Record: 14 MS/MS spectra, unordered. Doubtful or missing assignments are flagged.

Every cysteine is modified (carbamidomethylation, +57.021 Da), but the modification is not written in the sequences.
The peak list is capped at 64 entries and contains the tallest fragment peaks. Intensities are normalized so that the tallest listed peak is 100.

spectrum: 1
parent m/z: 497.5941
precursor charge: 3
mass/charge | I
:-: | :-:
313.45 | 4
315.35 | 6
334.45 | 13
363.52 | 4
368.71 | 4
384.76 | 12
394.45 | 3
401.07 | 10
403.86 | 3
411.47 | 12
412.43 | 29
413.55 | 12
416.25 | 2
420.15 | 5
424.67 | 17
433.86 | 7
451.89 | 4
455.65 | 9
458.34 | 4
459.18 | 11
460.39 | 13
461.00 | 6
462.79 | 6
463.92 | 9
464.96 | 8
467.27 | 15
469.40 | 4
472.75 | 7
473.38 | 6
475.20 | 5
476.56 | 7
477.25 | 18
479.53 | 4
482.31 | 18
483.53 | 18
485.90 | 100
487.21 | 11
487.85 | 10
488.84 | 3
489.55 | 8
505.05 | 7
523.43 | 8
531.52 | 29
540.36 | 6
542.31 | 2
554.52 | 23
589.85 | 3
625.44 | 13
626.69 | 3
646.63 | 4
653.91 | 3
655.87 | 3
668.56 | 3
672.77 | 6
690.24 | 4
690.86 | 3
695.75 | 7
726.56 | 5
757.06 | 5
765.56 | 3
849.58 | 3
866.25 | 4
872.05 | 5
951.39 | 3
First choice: IKS[+79.9663]PSATTAAAPPAK
Match probability: 80%
Close rivals: IKSPS[+79.9663]ATTAAAPPAK 20%
The fragments leave the site open.
Peaks accounted for (top candidate): 313.45 (y7++); 315.35 (y3); 334.45 (b7-H3PO4++); 384.76 (b8-H3PO4++); 412.43 (y4); 433.86 (b8++); 460.39 (b9-H2O++ or y14+++); 469.40 (b9++); 483.53 (y5); 531.52 (b11-H2O++); 554.52 (y6); 625.44 (y7 or y13++); 726.56 (y8); 765.56 (b7)

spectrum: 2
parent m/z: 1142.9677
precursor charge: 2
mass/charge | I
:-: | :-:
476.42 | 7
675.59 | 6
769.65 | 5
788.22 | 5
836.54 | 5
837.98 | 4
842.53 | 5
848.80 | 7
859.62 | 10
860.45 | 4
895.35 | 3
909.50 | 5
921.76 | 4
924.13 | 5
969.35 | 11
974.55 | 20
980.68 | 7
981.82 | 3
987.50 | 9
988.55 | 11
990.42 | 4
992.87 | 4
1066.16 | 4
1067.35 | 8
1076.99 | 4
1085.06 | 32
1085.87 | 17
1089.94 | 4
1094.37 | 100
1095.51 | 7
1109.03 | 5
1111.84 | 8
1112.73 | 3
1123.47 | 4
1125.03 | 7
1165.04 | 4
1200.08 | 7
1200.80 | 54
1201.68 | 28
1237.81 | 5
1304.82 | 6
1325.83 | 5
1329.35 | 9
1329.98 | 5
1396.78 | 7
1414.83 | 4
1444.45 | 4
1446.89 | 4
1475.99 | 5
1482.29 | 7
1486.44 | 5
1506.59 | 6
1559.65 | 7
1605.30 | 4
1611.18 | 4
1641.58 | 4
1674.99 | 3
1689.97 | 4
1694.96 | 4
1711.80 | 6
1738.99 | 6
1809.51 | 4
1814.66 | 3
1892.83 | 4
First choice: VEAS[+79.9663]GSDDDEPEDALQATIDK
Match probability: 70%
Close rivals: VEASGS[+79.9663]DDDEPEDALQATIDK 30%
The fragments leave the site open.
Peaks accounted for (top candidate): 476.42 (y4); 675.59 (y6); 837.98 (y15++); 842.53 (y8-NH3); 859.62 (y8); 860.45 (y8 isotope); 974.55 (y9); 987.50 (b10-H3PO4); 1067.35 (b10-H2O); 1094.37 (p-H3PO4++); 1200.80 (y11); 1201.68 (y11 isotope); 1674.99 (y15); 1711.80 (b17-H3PO4); 1892.83 (b18-H2O)

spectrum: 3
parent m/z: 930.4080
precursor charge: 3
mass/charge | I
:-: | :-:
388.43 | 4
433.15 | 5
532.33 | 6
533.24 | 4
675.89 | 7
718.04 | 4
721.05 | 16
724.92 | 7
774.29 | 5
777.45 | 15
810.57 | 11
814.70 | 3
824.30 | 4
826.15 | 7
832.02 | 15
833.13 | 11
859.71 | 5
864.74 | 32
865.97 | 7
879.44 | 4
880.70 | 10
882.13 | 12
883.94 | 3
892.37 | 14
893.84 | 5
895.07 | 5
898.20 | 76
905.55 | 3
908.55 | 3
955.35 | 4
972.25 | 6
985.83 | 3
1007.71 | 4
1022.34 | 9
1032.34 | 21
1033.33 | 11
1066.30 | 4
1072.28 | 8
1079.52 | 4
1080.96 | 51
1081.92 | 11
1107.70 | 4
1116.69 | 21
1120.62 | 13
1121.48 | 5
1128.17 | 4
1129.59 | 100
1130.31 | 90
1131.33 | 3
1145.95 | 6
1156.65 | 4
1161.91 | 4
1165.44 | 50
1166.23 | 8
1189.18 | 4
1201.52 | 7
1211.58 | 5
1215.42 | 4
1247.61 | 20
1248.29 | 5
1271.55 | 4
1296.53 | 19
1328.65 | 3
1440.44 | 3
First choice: not identified

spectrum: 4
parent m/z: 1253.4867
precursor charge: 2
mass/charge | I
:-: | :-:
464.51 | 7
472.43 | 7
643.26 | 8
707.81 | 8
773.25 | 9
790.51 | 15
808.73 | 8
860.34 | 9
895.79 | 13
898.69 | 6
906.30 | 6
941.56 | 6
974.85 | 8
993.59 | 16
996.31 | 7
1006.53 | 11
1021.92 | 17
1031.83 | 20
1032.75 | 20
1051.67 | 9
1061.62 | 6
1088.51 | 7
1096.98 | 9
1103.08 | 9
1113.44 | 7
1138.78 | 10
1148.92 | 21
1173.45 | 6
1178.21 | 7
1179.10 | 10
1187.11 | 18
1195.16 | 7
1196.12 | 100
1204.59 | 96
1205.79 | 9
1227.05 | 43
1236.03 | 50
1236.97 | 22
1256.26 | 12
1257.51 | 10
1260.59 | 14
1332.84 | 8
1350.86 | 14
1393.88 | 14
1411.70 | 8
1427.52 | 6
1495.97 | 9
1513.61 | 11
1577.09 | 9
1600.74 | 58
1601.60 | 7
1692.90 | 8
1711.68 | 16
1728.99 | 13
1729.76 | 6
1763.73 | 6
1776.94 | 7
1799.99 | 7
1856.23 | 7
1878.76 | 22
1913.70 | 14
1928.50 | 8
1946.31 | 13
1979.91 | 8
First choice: YDS[+79.9663]FNAQSYDSSSNNNASETPK
Match probability: 99%
Peaks accounted for: 808.73 (b7-H3PO4); 895.79 (b8-H3PO4); 906.30 (b7); 974.85 (y9); 993.59 (b8); 1061.62 (y10); 1138.78 (b9-H2O); 1148.92 (y11); 1173.45 (b10-H3PO4); 1204.59 (p-H3PO4++); 1236.03 (y12); 1236.97 (y12 isotope); 1260.59 (b11-H3PO4); 1332.84 (y13-H2O); 1350.86 (y13); 1427.52 (b12-H2O); 1495.97 (y14-H2O); 1513.61 (y14); 1600.74 (y15); 1601.60 (y15 isotope); 1728.99 (y16); 1776.94 (b16-H3PO4); 1799.99 (y17)

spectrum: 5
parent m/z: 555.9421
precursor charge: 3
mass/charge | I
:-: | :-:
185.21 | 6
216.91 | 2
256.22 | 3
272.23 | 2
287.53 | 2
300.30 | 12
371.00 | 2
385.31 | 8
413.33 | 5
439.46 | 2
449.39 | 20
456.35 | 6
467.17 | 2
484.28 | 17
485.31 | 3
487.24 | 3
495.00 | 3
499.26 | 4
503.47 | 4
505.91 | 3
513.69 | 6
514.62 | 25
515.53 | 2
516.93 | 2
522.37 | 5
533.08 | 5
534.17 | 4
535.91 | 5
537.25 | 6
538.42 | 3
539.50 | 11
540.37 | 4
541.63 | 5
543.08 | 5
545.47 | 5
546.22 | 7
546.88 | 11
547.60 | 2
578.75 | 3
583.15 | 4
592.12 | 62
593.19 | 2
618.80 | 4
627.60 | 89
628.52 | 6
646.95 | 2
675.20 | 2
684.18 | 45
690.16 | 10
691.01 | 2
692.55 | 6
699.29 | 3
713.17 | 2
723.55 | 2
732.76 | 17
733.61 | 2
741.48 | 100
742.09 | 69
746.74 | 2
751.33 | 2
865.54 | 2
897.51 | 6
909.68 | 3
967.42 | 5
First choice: ALDLASKPEGTGT[+79.9663]PTK
Match probability: 75%
Close rivals: ALDLASKPEGTGTPT[+79.9663]K 15%; ALDLASKPEGT[+79.9663]GTPTK 10%
The fragments leave the site open.
Peaks accounted for (top candidate): 185.21 (b2); 272.23 (a3); 300.30 (b3); 413.33 (b4); 484.28 (b5 or y9++); 539.50 (y10-H2O++); 592.12 (y11++); 627.60 (y12++); 684.18 (y13++ or y6); 692.55 (y14-H3PO4++); 732.76 (y14-H2O++ or y14-NH3++); 741.48 (y7 or y14++); 967.42 (y9)

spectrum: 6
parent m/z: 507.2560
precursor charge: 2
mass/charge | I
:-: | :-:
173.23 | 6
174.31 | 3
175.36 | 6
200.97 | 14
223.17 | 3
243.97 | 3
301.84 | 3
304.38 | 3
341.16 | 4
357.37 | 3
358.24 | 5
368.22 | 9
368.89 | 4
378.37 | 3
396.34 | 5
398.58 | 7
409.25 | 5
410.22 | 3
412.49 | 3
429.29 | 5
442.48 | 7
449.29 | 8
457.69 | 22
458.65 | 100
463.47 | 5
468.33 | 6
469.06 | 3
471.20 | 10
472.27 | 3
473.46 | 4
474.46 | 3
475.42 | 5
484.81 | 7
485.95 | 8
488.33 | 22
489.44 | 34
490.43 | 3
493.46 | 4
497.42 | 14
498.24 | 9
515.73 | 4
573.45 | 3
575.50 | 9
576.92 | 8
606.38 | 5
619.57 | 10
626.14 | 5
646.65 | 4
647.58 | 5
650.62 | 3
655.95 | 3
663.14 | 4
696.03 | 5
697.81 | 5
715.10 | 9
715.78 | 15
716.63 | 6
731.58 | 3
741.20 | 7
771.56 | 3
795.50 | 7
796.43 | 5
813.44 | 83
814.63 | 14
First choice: TVS[+79.9663]ASSLIR
Match probability: 98%
Peaks accounted for: 173.23 (a2); 200.97 (b2); 341.16 (b4-H3PO4); 368.22 (b3); 458.65 (p-H3PO4++); 488.33 (y4); 575.50 (y5); 795.50 (y7-H2O); 813.44 (y7)

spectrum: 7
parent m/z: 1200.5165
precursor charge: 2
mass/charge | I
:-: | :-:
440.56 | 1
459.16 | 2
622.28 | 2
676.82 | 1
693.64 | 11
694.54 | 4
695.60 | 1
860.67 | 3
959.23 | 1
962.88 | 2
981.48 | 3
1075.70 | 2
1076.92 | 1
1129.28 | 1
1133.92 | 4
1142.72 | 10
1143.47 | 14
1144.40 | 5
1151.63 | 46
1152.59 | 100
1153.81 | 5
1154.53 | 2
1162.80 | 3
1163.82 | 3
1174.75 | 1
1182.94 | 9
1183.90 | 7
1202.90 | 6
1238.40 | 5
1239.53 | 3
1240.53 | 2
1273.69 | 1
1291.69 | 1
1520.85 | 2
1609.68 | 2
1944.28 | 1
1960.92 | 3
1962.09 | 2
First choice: [+42.0106]-SEEAYEETQESSQS[+79.9663]PRPVPK
Match probability: 90%
Close rivals: [+42.0106]-SEEAYEETQESS[+79.9663]QSPRPVPK 5%
The fragments leave the site open.
Peaks accounted for (top candidate): 440.56 (y4); 459.16 (b4); 693.64 (y6); 694.54 (y6 isotope); 860.67 (y7); 981.48 (b8); 1075.70 (y9); 1151.63 (p-H3PO4++); 1162.80 (y10); 1163.82 (y10 isotope); 1238.40 (b10); 1239.53 (b10 isotope); 1273.69 (y11-H2O); 1609.68 (b14-H3PO4); 1960.92 (b16); 1962.09 (b16 isotope)

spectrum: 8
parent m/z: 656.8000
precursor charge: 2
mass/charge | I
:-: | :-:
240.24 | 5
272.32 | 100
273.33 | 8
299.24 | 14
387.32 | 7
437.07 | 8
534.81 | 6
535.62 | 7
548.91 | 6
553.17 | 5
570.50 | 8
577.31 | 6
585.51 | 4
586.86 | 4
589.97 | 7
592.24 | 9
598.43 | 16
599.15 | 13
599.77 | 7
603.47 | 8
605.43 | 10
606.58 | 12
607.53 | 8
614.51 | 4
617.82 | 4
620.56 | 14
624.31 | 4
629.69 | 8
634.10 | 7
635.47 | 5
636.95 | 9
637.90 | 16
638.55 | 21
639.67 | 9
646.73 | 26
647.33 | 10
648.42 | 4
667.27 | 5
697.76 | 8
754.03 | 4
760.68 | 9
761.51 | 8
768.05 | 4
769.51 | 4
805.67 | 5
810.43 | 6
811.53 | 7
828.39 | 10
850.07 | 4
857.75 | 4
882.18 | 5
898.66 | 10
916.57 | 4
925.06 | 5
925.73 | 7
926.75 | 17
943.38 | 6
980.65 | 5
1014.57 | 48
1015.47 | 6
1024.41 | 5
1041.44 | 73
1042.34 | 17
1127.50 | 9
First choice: NAISS[+79.9663]PYIDPR
Match probability: 90%
Close rivals: NAIS[+79.9663]SPYIDPR 5%
The fragments leave the site open.
Peaks accounted for (top candidate): 272.32 (y2); 299.24 (b3); 387.32 (y3); 760.68 (y6); 828.39 (b8-H3PO4); 916.57 (y8-H3PO4); 926.75 (b8); 943.38 (b9-H3PO4); 1014.57 (y8); 1015.47 (y8 isotope); 1024.41 (b9-NH3); 1041.44 (b9); 1042.34 (b9 isotope); 1127.50 (y9)

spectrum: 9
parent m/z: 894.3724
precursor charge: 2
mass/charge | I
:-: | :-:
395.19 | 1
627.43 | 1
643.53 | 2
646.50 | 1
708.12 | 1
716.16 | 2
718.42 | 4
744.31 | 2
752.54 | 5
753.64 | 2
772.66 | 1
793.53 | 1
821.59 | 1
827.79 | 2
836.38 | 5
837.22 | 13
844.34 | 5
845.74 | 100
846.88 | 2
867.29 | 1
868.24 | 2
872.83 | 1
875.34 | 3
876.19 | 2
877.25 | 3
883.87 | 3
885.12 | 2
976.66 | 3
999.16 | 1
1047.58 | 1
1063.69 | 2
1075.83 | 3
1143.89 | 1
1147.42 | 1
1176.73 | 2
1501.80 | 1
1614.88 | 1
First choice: unassigned

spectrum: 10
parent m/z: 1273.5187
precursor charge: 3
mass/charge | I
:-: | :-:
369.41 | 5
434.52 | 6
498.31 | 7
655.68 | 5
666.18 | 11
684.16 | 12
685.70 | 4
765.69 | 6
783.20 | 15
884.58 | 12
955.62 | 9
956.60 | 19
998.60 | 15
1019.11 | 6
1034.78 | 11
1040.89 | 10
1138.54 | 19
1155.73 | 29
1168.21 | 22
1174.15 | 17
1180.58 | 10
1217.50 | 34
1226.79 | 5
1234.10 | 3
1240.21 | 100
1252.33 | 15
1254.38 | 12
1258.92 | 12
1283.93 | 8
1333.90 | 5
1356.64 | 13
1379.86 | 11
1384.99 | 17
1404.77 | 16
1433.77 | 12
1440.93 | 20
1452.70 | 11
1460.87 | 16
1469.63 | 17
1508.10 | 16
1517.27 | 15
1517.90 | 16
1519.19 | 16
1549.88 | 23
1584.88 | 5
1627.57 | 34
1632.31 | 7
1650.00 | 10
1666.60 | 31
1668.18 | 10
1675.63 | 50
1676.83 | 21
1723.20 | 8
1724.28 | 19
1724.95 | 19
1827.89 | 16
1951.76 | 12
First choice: no peptide assigned

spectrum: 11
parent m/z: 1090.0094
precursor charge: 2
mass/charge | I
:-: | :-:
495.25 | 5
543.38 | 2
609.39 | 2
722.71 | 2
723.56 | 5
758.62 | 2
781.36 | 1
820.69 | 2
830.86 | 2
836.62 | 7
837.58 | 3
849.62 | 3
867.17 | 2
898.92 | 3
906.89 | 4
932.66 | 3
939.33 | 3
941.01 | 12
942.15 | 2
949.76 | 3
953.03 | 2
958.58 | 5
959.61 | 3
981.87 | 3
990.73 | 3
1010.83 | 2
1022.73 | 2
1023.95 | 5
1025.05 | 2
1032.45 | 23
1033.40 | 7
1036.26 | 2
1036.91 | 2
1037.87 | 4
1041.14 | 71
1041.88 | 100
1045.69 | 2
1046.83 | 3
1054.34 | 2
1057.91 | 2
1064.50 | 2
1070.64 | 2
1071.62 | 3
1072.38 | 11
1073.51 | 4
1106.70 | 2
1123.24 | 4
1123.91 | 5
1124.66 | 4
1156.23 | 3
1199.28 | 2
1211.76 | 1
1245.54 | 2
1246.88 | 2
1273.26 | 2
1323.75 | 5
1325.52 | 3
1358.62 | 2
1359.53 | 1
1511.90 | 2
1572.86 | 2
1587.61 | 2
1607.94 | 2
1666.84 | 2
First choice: SIS[+79.9663]DASSQSLSSILNNPHGGK
Match probability: 50%
Close rivals: SISDAS[+79.9663]SQSLSSILNNPHGGK 25%; SISDASS[+79.9663]QSLSSILNNPHGGK 15%; S[+79.9663]ISDASSQSLSSILNNPHGGK 5%
The fragments leave the site open.
Peaks accounted for (top candidate): 495.25 (y5); 543.38 (b6-H3PO4); 609.39 (y6); 723.56 (y7); 758.62 (b8-H3PO4); 836.62 (y8); 837.58 (y8 isotope); 906.89 (y18++); 932.66 (y9-NH3); 941.01 (y19-H3PO4++); 949.76 (y9); 958.58 (b10-H3PO4); 959.61 (b10-H3PO4 isotope); 1041.14 (p-H3PO4++); 1045.69 (b11-H3PO4); 1046.83 (y20++); 1123.91 (y11); 1323.75 (y13)

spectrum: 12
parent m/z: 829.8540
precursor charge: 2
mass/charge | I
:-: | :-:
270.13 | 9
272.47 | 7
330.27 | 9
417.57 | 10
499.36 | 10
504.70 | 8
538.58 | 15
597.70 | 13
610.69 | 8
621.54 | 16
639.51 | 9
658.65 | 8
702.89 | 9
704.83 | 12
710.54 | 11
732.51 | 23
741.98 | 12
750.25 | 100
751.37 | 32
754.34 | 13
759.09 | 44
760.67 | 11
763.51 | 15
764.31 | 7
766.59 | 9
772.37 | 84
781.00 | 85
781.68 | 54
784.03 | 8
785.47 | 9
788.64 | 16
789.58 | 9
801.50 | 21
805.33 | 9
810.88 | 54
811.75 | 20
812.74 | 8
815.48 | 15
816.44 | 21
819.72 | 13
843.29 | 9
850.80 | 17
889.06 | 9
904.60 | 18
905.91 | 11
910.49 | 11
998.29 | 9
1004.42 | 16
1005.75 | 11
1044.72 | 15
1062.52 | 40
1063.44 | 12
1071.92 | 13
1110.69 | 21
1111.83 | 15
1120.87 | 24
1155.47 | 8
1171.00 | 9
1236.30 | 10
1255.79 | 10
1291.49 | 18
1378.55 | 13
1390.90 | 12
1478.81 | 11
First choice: TS[+79.9663]VGGN[+0.9840]GTATVESQNR
Match probability: 60%
Close rivals: T[+79.9663]SVGGN[+0.9840]GTATVESQNR 40%
The fragments leave the site open.
Peaks accounted for (top candidate): 270.13 (b3-H3PO4); 272.47 (y2-NH3); 499.36 (b6-H3PO4); 732.51 (y6); 781.00 (p-H3PO4++); 815.48 (y7-H2O); 816.44 (y7-NH3); 904.60 (y8); 910.49 (b10-NH3); 1005.75 (y9); 1062.52 (y10); 1063.44 (y10 isotope); 1155.47 (b12); 1291.49 (y13); 1390.90 (y14)

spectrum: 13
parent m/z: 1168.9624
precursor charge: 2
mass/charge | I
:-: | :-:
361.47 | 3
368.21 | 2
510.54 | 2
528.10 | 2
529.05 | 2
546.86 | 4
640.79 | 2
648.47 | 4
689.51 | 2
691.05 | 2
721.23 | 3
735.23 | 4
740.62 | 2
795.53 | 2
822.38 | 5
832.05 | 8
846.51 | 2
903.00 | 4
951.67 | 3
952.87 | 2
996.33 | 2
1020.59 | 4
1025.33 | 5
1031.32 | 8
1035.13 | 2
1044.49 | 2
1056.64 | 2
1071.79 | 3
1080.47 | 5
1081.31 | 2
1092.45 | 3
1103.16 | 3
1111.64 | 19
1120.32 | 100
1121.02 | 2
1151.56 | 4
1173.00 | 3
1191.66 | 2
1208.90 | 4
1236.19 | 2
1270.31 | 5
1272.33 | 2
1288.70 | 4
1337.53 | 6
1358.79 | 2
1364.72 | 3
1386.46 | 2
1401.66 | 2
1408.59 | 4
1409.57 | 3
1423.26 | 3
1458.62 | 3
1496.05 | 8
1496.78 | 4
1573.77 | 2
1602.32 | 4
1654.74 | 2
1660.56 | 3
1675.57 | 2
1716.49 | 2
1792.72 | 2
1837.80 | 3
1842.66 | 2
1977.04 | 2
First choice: S[+79.9663]NSDAASESAEQEESSSSIDVK
Match probability: 30%
Close rivals: SNSDAAS[+79.9663]ESAEQEESSSSIDVK 30%; SNS[+79.9663]DAASESAEQEESSSSIDVK 25%; SNSDAASES[+79.9663]AEQEESSSSIDVK 10%
The fragments leave the site open.
Peaks accounted for (top candidate): 528.10 (b6-H3PO4); 648.47 (y6); 735.23 (y7); 822.38 (y8); 951.67 (y9); 1031.32 (b11-H3PO4); 1080.47 (y10); 1081.31 (y10 isotope); 1111.64 (b11-H2O); 1120.32 (p-H3PO4++); 1288.70 (b13-H3PO4); 1337.53 (y12); 1386.46 (b13); 1408.59 (y13); 1409.57 (y13 isotope); 1496.05 (y14); 1602.32 (b15)

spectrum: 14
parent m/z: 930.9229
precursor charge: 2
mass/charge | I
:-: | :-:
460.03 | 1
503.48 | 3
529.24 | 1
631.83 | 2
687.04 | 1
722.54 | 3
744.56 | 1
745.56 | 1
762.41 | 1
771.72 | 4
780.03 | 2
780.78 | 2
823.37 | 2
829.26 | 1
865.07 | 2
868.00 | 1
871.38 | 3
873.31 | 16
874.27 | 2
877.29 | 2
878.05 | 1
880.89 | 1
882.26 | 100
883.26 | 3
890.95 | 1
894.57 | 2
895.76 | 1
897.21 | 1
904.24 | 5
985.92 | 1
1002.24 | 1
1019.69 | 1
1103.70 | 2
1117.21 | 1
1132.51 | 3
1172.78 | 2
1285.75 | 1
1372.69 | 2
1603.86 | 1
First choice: GFDASLS[+79.9663]EDDIKNTLR
Match probability: 60%
Close rivals: GFDAS[+79.9663]LSEDDIKNTLR 40%
The fragments leave the site open.
Peaks accounted for (top candidate): 503.48 (y4); 722.54 (y13-H3PO4++); 771.72 (y13++); 882.26 (p-H3PO4++); 1103.70 (y9); 1132.51 (b11-H3PO4); 1172.78 (y10-H3PO4); 1285.75 (y11-H3PO4)

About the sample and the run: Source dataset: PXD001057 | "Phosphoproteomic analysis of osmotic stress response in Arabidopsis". The sample material stems from Arabidopsis thaliana. The mass spectrometer used for acquisition was LTQ Orbitrap. MS2 resolution: low (0.5 m/z tolerance).